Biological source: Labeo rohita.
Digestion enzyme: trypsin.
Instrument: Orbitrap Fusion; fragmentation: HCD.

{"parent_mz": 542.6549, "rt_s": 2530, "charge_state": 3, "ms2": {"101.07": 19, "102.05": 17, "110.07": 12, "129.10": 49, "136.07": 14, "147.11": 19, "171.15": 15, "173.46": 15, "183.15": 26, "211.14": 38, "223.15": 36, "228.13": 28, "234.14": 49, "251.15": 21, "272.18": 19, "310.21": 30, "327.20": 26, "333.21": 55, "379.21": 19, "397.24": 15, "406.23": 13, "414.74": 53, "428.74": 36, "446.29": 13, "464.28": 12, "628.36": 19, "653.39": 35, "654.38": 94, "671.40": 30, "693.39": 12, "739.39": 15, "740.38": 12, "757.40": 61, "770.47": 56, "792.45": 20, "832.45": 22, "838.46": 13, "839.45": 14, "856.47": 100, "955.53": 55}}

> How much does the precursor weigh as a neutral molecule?
1624.943 Da, where the mass equals 3 times (m/z − 1.00728).

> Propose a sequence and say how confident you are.
#1 KKELEEVVQPIVSK: 99%

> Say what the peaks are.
[(101.07, "imm. Q"), (102.05, "imm. E"), (129.10, "b2 2+"), (147.11, "y1"), (183.15, "int PI-CO"), (211.14, "int PI"), (228.13, "int VQ"), (234.14, "y2"), (272.18, "y5 2+"), (310.21, "int PIV"), (327.20, "y6-H2O 2+"), (333.21, "y3"), (379.21, "b6 2+"), (397.24, "int PIVS"), (428.74, "b7 2+"), (446.29, "y4"), (628.36, "b5"), (653.39, "y6-H2O"), (654.38, "y6-NH3"), (671.40, "y6"), (739.39, "b6-H2O"), (740.38, "b6-NH3"), (757.40, "b6"), (770.47, "y7"), (838.46, "b7-H2O"), (856.47, "b7"), (955.53, "b8")]

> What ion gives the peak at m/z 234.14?
The peak at m/z 234.14 belongs to y2, i.e. the last 2 residues (SK), charge 1+.

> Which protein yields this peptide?
78 kDa glucose-regulated protein (H4Q32_003450, A0ABQ8MQI2), residues 561 to 574 (other genes whose proteins hold it: 4).